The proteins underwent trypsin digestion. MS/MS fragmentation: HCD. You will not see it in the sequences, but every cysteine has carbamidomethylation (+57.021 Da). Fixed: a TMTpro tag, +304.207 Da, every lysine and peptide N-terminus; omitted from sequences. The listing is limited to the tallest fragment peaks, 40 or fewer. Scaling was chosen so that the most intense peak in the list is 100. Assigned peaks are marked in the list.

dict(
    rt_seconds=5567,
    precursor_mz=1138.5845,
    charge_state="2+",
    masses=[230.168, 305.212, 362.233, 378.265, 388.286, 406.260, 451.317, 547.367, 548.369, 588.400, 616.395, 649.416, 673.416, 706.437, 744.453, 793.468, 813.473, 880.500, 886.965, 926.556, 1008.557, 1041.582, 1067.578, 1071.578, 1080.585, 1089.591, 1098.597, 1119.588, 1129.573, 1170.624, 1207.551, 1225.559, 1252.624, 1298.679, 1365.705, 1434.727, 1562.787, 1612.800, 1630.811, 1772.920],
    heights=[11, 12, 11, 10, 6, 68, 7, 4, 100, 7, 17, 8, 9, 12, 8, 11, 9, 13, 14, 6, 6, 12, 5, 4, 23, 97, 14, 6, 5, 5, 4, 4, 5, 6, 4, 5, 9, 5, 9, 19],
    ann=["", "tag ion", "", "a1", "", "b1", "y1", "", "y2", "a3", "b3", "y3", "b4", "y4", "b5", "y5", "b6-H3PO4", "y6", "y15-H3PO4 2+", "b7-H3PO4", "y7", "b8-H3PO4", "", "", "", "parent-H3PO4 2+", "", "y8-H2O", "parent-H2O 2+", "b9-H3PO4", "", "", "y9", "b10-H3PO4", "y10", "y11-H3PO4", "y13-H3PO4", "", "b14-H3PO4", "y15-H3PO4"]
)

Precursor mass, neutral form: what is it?
2275.154 Da, the result of (m/z minus 1.00728) times 2.

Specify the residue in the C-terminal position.
It is lysine (K).

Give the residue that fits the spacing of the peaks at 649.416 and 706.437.
The observed gap, 57.021, agrees with the residue mass of glycine (G), 57.021.

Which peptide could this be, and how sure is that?
TPLGAS[Phospho]LDEQSSGTPK (firm)